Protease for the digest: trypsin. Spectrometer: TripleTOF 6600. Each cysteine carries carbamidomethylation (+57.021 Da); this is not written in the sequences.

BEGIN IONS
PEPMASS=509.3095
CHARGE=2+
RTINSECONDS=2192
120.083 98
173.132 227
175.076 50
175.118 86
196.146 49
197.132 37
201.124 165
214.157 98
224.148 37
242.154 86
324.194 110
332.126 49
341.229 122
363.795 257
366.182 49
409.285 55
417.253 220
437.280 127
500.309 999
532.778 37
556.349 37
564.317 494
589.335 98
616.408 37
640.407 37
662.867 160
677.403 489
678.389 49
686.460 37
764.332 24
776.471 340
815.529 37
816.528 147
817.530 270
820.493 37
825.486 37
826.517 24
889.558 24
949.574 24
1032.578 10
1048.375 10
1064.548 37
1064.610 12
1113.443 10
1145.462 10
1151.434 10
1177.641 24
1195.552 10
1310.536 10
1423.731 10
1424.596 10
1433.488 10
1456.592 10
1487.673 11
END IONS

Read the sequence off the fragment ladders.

The precursor has m/z 509.3095 and charge 2+, which gives a neutral mass of 1016.604 Da.

Beginning at water plus a proton (19.018), read the y ions from the C-terminus:
y1 175.118: +156.100 = R
y3 417.253: +242.135 = a gap, perhaps E + L/I, or K + N
y4 564.317: +147.064 = F
y5 677.403: +113.086 = L/I
y6 776.471: +99.068 = V
y7 889.558: +113.087 = L/I
MH+ exceeds the last y ion by 128.05, corresponding to Q

Putting the steps together: QLVLF[gap 242.135]R. This is not a full sequence. Any L could be I.

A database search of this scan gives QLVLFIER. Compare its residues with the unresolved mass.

IE weighs 242.127, for the gap of 242.135.
The whole peptide comes to 1016.602 Da, against 1016.604 measured.

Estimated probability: 0.99
Identified fragments: [(175.12, "y1"), (417.25, "y3"), (564.32, "y4"), (677.40, "y5"), (776.47, "y6"), (889.56, "y7"), (242.15, "b2"), (324.19, "b3-NH3"), (437.28, "b4-NH3"), (825.49, "b7-H2O"), (214.16, "a2"), (500.31, "prec-H2O^2"), (120.08, "immonium F")]